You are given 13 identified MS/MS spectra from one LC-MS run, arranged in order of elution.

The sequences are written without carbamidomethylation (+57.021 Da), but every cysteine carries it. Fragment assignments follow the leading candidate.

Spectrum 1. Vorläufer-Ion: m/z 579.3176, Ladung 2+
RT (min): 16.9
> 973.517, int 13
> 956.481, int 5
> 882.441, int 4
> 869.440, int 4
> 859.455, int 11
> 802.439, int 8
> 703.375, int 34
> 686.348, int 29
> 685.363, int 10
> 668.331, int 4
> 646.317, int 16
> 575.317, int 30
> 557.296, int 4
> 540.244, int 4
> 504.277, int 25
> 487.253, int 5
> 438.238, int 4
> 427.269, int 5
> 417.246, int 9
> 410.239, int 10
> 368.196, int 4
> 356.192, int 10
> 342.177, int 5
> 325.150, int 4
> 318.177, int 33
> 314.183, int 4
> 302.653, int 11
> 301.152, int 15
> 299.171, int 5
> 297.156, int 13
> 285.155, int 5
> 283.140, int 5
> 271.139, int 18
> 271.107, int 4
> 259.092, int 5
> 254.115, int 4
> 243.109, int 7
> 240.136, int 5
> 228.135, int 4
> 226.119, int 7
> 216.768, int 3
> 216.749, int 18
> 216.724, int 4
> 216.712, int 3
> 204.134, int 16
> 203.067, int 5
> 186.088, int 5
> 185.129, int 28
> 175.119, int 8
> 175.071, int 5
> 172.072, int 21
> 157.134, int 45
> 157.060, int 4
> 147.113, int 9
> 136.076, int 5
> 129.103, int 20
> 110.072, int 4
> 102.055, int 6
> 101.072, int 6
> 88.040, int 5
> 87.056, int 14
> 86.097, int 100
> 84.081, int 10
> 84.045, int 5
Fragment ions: 86.10 imm L/I | 157.13 a2+ | 703.38 y7+ | 318.18 y3+ | 575.32 y6+ | 686.35 y7-NH3+ | 185.13 b2+ | 504.28 y5+ | 172.07 internal-NG | 129.10 y1-H2O+ | 271.14 internal-NGV | 204.13 y2+ | 301.15 y3-NH3+ | 87.06 imm N | 973.52 y10+ | 859.46 y9+ | 84.08 imm K-NH3 | 685.36 y7-H2O+ | 356.19 b4+ | 147.11 y1+ | 417.25 y4+ | 802.44 y8+ | 243.11 internal-ANG | 101.07 imm Q | 186.09 internal-AN | 84.05 imm Q-NH3 | 285.16 internal-GVQ | 342.18 internal-ANGV | 487.25 y10++ | 299.17 b3+ | 956.48 y10-NH3+ | 228.14 internal-VQ | 557.30 y6-H2O+ | 438.24 b5-NH3+
Ranked matches:
1. LANGVQASVNGK (confidence 99%)

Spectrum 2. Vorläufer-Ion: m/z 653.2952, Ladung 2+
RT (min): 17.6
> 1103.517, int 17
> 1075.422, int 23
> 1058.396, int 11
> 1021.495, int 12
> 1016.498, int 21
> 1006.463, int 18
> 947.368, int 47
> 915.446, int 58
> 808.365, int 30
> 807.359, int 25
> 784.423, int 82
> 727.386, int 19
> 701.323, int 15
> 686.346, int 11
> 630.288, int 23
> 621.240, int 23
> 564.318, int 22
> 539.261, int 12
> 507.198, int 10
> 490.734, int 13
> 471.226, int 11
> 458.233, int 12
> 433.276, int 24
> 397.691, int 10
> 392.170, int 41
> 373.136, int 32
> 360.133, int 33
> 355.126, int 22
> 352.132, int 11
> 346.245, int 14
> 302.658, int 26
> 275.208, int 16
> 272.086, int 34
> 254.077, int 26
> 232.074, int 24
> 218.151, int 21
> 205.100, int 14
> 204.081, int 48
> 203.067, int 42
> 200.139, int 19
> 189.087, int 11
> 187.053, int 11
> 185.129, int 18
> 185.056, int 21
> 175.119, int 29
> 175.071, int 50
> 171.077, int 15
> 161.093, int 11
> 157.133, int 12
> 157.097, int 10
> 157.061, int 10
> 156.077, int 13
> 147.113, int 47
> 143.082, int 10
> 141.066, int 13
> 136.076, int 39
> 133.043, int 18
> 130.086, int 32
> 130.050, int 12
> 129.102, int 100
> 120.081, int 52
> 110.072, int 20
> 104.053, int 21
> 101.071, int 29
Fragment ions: 129.10 y1-H2O+ | 915.45 y8+ | 175.07 a2+ | 147.11 y1+ | 203.07 b2+ | 136.08 imm Y | 272.09 b3-H2O+ | 130.09 y1-NH3+ | 373.14 b4-H2O+ | 433.28 y4+ | 564.32 y5+ | 1016.50 y9+ | 185.06 b2-H2O+ | 104.05 imm M | 727.39 y6+ | 1103.52 y10+ | 275.21 y2+ | 346.25 y3+ | 458.23 y8++ | 352.13 internal-MGY
Ranked matches:
1. DSSTMGYMSAKK (confidence 99%)
Looks chimeric with: CAQYYNDGCR (2+), giving 175.12 y1+ | 232.07 b2+ | 360.13 b3+ | 392.17 y3+ | 507.20 y4+ | 621.24 y5+ | 947.37 y7+ | 1075.42 y8+

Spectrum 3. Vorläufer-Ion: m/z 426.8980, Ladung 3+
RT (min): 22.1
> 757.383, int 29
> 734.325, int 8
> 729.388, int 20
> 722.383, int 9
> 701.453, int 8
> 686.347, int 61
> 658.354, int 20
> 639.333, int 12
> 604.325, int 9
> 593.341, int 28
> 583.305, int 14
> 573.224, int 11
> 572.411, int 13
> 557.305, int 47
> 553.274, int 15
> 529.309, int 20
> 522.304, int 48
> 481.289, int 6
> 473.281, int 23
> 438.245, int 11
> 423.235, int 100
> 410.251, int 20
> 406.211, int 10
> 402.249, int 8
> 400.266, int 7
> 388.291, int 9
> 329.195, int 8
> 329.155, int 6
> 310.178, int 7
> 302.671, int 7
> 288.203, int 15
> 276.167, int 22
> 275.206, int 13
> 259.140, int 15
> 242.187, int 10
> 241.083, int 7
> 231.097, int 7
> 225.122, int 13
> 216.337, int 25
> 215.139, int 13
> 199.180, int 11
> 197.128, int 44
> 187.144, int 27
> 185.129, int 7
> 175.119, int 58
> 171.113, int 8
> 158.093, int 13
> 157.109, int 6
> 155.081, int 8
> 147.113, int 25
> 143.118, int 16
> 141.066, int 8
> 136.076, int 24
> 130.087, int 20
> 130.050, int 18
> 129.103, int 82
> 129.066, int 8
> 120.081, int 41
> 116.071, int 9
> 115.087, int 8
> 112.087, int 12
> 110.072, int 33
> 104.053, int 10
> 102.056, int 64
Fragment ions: 423.24 y3+ | 102.06 imm E | 686.35 b6+ | 175.12 y1+ | 522.30 y4+ | 557.31 b5+ | 120.08 imm F | 757.38 b7+ | 593.34 y5+ | 276.17 y2+ | 729.39 a7+ | 529.31 a5+ | 658.35 a6+ | 410.25 b4-H2O+ | 259.14 y2-NH3+ | 158.09 y1-NH3+ | 112.09 imm R-NH3 | 406.21 y3-NH3+ | 722.38 y6+ | 157.11 y1-H2O+
Ranked matches:
1. RLGTEEAVFTR (confidence 99%)

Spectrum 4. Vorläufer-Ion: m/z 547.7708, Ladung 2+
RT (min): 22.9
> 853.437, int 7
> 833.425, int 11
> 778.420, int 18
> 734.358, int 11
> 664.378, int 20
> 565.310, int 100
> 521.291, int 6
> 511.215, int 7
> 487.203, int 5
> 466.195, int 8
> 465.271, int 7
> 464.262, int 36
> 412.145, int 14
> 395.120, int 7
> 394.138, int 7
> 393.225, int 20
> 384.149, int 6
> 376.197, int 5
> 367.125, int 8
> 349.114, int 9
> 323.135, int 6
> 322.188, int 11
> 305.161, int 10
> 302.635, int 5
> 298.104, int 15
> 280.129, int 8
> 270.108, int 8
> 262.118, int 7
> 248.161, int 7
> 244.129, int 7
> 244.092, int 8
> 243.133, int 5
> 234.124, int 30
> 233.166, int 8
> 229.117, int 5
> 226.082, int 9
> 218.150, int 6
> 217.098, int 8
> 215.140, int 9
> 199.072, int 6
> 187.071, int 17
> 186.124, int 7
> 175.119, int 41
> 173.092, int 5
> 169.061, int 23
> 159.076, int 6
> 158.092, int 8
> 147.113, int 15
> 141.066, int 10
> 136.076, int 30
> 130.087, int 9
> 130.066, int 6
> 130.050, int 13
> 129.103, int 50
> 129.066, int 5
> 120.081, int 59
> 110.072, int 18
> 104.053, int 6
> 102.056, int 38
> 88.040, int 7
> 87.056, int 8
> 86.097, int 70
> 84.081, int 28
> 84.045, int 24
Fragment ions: 120.08 imm F | 129.10 y1-H2O+ | 102.06 imm E | 234.12 a2+ | 84.08 imm K-NH3 | 84.05 imm E-H2O | 147.11 y1+ | 833.43 y7+ | 734.36 y6+ | 130.09 y1-NH3+ | 87.06 a1+ | 262.12 b2+ | 248.16 y2+
Ranked matches:
1. NFVEEEVTK (confidence 99%)

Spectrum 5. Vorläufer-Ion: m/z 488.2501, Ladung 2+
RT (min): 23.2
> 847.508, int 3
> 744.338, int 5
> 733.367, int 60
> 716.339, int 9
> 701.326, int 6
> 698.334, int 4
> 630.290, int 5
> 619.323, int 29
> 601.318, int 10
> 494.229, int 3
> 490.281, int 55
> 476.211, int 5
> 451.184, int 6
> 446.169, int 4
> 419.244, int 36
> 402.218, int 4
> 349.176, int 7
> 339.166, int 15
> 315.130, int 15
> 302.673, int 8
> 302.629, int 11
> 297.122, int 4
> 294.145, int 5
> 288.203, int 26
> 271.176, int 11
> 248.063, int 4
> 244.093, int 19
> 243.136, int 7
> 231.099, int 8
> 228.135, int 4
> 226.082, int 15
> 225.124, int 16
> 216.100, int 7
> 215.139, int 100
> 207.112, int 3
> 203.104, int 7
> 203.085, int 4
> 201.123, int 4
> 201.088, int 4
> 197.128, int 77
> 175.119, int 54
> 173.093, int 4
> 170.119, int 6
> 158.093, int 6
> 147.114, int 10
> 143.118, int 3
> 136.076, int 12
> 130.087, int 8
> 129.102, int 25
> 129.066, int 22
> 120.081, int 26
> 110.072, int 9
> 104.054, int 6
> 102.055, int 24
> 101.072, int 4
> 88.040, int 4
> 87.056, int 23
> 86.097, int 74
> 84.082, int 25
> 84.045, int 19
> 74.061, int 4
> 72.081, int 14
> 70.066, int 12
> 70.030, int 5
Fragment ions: 215.14 a2+ | 86.10 imm L/I | 733.37 y6+ | 490.28 y4+ | 175.12 y1+ | 419.24 y3+ | 619.32 y5+ | 288.20 y2+ | 102.06 a1+ | 87.06 imm N | 244.09 internal-NE | 84.05 imm E-H2O | 225.12 b2-H2O+ | 339.17 b3-H2O+ | 226.08 internal-NE-H2O | 315.13 internal-NEA | 271.18 y2-NH3+ | 601.32 y5-H2O+ | 716.34 y6-NH3+ | 243.14 b2+ | 216.10 internal-NE-CO | 104.05 imm M | 158.09 y1-NH3+ | 228.14 internal-IN | 203.09 internal-AM | 297.12 internal-NEA-H2O | 446.17 internal-NEAM | 201.09 internal-EA | 173.09 internal-EA-CO | 402.22 y3-NH3+
Ranked matches:
1. EINEAMLR (confidence 99%)

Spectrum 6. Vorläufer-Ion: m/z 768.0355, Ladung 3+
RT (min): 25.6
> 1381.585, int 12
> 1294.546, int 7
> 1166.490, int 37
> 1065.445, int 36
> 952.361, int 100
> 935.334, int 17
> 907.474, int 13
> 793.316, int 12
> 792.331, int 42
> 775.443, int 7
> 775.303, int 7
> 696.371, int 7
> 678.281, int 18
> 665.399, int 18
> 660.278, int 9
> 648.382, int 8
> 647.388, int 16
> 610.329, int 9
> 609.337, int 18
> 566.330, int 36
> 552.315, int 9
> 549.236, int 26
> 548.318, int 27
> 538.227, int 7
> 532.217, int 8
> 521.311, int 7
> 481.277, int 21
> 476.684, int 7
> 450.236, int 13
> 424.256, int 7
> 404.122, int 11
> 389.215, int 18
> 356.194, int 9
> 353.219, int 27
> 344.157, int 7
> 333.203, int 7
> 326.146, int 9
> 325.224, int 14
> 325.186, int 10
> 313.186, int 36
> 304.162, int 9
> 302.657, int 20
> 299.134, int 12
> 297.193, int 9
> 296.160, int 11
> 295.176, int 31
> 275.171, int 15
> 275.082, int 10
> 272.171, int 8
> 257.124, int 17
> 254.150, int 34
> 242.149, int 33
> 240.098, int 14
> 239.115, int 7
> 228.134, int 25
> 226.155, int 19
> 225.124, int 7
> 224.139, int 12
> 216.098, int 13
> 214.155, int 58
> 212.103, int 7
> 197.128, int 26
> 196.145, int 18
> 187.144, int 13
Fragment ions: 952.36 y8+ | 214.16 a2+ | 792.33 y7+ | 1166.49 y10+ | 313.19 b3+ | 566.33 b6+ | 1065.45 y9+ | 254.15 internal-PGV | 242.15 b2+ | 295.18 b3-H2O+ | 548.32 b6-H2O+ | 353.22 internal-PGVV | 228.13 internal-VQ | 481.28 internal-PGVVQ | 389.22 y4+ | 665.40 b7+ | 678.28 y6+ | 609.34 internal-PGVVQQ | 935.33 y8-NH3+ | 257.12 internal-QQ | 647.39 b7-H2O+ | 275.17 y3+ | 216.10 internal-QS | 450.24 b5-NH3+ | 1381.59 y12+ | 224.14 b2-H2O+ | 404.12 internal-CNE | 296.16 b3-NH3+ | 275.08 internal-CN | 325.19 internal-APGV | 326.15 internal-QQS-H2O | 660.28 y6-H2O+ | 356.19 internal-VQQ | 532.22 y5-NH3+ | 225.12 b2-NH3+ | 1294.55 y11+ | 775.30 y7-NH3+ | 775.44 b8-H2O+ | 476.68 y8++ | 344.16 internal-QQS
Ranked matches:
1. QIAPGVVQQSQTICNECNGAK (confidence 99%)

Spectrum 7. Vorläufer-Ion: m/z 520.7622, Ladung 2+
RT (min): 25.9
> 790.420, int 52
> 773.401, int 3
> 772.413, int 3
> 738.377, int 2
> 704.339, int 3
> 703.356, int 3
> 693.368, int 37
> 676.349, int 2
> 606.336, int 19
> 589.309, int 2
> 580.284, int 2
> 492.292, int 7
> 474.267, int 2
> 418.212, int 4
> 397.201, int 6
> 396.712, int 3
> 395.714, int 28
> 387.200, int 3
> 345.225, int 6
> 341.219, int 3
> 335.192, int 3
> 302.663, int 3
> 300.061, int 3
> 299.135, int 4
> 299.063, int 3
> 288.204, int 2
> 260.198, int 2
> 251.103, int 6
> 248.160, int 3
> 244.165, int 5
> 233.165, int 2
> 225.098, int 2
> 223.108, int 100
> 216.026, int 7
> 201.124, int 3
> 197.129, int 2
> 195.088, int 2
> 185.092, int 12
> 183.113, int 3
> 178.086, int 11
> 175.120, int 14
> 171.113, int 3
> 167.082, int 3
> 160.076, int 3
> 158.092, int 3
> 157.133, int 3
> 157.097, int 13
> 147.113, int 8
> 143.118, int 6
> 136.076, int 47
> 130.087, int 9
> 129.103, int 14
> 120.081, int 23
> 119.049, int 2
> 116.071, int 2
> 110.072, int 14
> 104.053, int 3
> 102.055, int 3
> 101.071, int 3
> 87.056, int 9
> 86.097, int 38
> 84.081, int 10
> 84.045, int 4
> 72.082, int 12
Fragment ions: 223.11 a2+ | 790.42 y7+ | 136.08 imm Y | 86.10 imm L/I | 693.37 y6+ | 395.71 y7++ | 120.08 imm F | 606.34 y5+ | 175.12 y1+ | 157.10 internal-PS-CO | 185.09 internal-PS | 87.06 imm N | 492.29 y4+ | 143.12 internal-GI-CO | 345.23 y3+ | 251.10 b2+ | 299.14 internal-PSN | 387.20 y7-NH3++ | 772.41 y7-H2O+ | 773.40 y7-NH3+ | 167.08 internal-PS-H2O | 158.09 y1-NH3+ | 171.11 internal-GI | 288.20 y2+ | 589.31 y5-NH3+
Ranked matches:
1. SYPSNFGIR (confidence 99%)

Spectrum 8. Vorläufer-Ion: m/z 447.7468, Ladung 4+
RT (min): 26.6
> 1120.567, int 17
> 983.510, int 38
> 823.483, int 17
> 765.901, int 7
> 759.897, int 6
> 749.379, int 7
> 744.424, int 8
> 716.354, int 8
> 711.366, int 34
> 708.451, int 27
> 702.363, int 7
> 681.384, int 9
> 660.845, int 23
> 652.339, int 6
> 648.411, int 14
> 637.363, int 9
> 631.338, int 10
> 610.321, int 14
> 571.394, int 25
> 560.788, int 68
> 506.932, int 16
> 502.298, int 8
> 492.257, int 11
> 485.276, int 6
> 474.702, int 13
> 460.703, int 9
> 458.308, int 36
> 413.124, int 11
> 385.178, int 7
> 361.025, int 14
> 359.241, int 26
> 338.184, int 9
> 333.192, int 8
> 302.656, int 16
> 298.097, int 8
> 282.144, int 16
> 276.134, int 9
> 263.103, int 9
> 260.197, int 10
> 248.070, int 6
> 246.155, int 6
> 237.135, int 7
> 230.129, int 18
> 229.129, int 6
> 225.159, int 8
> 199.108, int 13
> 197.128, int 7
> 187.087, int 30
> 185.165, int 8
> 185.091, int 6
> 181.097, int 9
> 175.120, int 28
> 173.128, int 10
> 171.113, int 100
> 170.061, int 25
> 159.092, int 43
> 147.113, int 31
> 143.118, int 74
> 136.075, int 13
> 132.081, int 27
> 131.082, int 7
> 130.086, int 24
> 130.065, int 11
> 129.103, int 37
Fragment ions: 171.11 b2+ | 143.12 a2+ | 560.79 y9++ | 983.51 y8+ | 458.31 y4+ | 711.37 y12++ | 175.12 y1+ | 708.45 y6+ | 359.24 y3+ | 571.39 y5+ | 660.85 y11++ | 1120.57 y9+ | 823.48 y7+ | 506.93 y13+++ | 610.32 y10++ | 199.11 internal-PT | 413.12 internal-HCD | 492.26 y8++ | 181.10 internal-PT-H2O | 338.18 internal-TVH | 298.10 internal-HC | 197.13 internal-VP | 702.36 y12-H2O++ | 237.14 internal-VH | 229.13 y2-NH3+ | 759.90 y13++ | 246.16 y2+ | 652.34 y11-NH3++
Ranked matches:
1. VAVPTTVHCDHLVLAR (confidence 99%)

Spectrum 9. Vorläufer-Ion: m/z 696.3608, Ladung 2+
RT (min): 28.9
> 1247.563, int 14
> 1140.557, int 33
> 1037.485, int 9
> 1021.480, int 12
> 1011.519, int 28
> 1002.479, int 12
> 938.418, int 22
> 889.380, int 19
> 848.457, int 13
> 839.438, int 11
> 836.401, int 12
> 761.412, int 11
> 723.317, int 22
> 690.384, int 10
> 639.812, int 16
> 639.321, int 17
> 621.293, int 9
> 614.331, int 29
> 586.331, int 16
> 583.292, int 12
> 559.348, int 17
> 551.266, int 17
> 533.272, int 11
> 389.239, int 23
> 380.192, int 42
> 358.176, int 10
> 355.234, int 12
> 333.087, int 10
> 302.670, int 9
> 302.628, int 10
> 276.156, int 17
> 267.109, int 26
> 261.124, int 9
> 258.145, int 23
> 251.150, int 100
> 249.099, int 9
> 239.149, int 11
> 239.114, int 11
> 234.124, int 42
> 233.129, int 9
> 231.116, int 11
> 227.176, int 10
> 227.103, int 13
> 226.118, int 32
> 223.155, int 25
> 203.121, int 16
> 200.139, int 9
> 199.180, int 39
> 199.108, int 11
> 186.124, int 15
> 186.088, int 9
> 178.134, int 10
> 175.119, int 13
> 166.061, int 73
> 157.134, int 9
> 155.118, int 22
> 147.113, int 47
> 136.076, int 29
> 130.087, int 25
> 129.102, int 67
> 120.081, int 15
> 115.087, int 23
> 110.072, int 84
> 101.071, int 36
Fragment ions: 251.15 b2+ | 110.07 imm H | 129.10 y1-H2O+ | 147.11 y1+ | 380.19 b3+ | 199.18 internal-LL-CO | 1140.56 y10+ | 136.08 imm Y | 1011.52 y9+ | 267.11 internal-HE | 130.09 y1-NH3+ | 223.16 a2+ | 389.24 y3+ | 258.15 y2-H2O+ | 889.38 b8+ | 559.35 y5+ | 276.16 y2+ | 639.32 y11++ | 848.46 y8+ | 1002.48 b9+ | 761.41 y7+ | 239.11 internal-HE-CO | 690.38 y6+ | 227.18 internal-LL | 249.10 internal-HE-H2O
Ranked matches:
1. IHEYSAMGLLEK selected as M+1 (confidence 90%)
Looks chimeric with: GKAPPYPQPEGQLGDCMLK (3+), giving 186.12 b2+ | 551.27 y4+ | 614.33 b6+ | 723.32 y6+ | 836.40 y7+ | 839.44 b8+ | 1021.48 y9+

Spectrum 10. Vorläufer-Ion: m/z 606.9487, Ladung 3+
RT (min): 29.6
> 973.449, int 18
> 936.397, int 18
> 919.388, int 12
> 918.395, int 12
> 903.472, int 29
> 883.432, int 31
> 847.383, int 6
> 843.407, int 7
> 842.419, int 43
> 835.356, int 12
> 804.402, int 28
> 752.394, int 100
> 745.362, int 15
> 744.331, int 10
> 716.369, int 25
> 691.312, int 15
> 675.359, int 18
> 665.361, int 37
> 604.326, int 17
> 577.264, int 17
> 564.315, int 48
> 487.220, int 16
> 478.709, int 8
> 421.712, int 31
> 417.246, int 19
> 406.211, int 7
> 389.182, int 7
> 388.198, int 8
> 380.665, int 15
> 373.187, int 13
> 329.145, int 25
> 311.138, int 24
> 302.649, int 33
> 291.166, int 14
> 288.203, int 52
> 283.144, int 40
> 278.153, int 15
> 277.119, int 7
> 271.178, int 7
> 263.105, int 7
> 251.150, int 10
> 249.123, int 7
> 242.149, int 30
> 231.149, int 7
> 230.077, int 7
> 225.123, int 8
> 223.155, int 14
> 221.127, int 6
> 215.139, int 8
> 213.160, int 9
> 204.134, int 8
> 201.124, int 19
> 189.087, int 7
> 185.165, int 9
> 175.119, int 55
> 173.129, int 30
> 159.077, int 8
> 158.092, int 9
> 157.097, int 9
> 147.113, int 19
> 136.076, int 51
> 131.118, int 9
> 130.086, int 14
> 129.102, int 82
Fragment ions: 752.39 y6+ | 175.12 y1+ | 288.20 y2+ | 564.32 y4+ | 665.36 y5+ | 883.43 y7+ | 417.25 y3+ | 936.40 b9+ | 577.26 b5+ | 380.67 b7-H2O++ | 691.31 b6+ | 373.19 b3-H2O+ | 919.39 b9-NH3+ | 918.40 b9-H2O+ | 835.36 b8+ | 158.09 y1-NH3+ | 271.18 y2-NH3+
Ranked matches:
1. KFDADNSGTMSTFELR (confidence 99%)

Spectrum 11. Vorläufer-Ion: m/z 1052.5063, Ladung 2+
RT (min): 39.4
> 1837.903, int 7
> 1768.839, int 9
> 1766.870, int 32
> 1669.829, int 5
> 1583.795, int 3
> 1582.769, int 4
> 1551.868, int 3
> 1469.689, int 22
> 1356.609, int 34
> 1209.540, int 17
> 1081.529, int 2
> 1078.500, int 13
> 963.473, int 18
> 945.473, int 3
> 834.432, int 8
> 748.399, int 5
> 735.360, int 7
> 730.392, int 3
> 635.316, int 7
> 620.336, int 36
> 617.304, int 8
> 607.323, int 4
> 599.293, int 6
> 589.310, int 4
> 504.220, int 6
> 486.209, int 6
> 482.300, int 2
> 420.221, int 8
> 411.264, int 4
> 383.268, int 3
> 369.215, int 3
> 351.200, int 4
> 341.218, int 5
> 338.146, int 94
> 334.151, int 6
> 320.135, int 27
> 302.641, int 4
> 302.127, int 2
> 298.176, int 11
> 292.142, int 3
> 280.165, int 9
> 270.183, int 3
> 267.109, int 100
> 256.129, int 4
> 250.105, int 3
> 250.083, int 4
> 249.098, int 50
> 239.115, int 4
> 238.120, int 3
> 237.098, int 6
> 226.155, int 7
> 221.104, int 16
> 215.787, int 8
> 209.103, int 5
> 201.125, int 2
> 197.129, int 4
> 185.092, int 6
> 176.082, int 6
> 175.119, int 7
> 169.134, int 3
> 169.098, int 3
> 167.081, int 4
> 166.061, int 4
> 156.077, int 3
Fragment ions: 267.11 b2+ | 338.15 b3+ | 249.10 b2-H2O+ | 620.34 y6+ | 1356.61 y12+ | 1766.87 y16+ | 320.14 b3-H2O+ | 1469.69 y13+ | 963.47 y9+ | 1209.54 y11+ | 1078.50 y10+ | 298.18 internal-PSI | 280.17 internal-PSI-H2O | 617.30 b6-H2O+ | 420.22 y4+ | 834.43 y8+ | 735.36 y7+ | 635.32 b6+ | 1837.90 y17+ | 175.12 y1+ | 185.09 internal-PS | 504.22 b5-H2O+ | 748.40 b7+ | 209.10 internal-HA | 1582.77 y14+ | 167.08 internal-PS-H2O | 256.13 internal-APS | 607.32 a6+ | 239.12 a2+ | 730.39 b7-H2O+ | 369.22 internal-APSI | 238.12 internal-APS-H2O | 169.10 internal-AP | 201.13 internal-SI
Ranked matches:
1. EHAPSIIFMDEVDSIGSTR (confidence 99%)

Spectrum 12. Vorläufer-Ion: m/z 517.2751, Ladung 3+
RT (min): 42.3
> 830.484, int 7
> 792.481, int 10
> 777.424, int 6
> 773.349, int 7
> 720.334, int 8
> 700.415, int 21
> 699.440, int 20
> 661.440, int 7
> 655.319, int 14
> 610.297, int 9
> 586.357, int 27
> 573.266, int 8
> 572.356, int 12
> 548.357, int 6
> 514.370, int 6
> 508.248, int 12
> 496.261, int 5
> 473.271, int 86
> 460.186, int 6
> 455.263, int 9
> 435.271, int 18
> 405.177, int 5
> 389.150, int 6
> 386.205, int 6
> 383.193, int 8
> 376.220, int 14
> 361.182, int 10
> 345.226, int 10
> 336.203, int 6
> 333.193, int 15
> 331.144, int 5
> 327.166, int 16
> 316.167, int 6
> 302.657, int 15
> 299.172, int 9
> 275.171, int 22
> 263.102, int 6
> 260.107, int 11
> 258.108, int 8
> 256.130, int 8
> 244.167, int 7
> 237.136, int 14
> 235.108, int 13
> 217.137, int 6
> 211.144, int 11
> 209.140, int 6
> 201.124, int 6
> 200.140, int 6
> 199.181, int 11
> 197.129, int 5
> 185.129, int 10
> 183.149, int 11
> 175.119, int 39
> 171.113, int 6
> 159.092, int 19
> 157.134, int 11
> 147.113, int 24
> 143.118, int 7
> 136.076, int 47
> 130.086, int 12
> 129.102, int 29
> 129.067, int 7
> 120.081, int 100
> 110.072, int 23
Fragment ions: 120.08 imm F | 473.27 y5+ | 129.10 y1-H2O+ | 586.36 y6+ | 147.11 y1+ | 275.17 y3+ | 699.44 y7+ | 327.17 internal-PTGA | 237.14 y5++ | 376.22 y4+ | 130.09 y1-NH3+ | 211.14 internal-LP | 183.15 internal-LP-CO | 157.13 a2+ | 260.11 internal-MQ | 185.13 b2+ | 455.26 y5-H2O+ | 258.11 internal-QE | 573.27 b5+ | 256.13 internal-PTG | 720.33 b6+ | 129.07 internal-GA | 830.48 y8+ | 389.15 internal-MQE | 200.14 y2-H2O+ | 460.19 internal-AMQE | 201.12 y2-NH3+ | 316.17 b3+ | 405.18 internal-QEF | 331.14 internal-AMQ
Ranked matches:
1. LAMQEFMILPTGAK (confidence 99%)

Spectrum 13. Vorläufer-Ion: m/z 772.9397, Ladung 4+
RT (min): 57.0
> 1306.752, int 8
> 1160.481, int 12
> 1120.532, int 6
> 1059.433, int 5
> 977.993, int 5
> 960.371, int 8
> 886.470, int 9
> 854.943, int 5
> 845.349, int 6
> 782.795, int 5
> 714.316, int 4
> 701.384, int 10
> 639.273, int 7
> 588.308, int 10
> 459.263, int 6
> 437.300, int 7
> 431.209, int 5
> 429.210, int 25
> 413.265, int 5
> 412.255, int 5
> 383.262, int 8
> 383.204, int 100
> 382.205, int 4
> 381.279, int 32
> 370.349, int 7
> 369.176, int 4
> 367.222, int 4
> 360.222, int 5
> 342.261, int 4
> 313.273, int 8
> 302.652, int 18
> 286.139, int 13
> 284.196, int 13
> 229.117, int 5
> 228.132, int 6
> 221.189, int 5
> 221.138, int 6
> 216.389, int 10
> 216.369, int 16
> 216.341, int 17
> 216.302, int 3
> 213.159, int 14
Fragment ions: 213.16 b2+ | 284.20 b3+ | 588.31 y5+ | 701.38 y6+ | 886.47 y8+ | 1306.75 y12+ | 383.26 b4+ | 459.26 y4+
Ranked matches:
1. IVAVIGAVVDVQFDDKLPPILNALEVQGR (confidence 90%)

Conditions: The sample material stems from Echinococcus multilocularis. Conditions of this sample: material: metacestode vesicle tissue; method: nanoLC C18, Q Exactive, data-dependent label-free. Digestion protease: trypsin. The peptide ions were fragmented by HCD.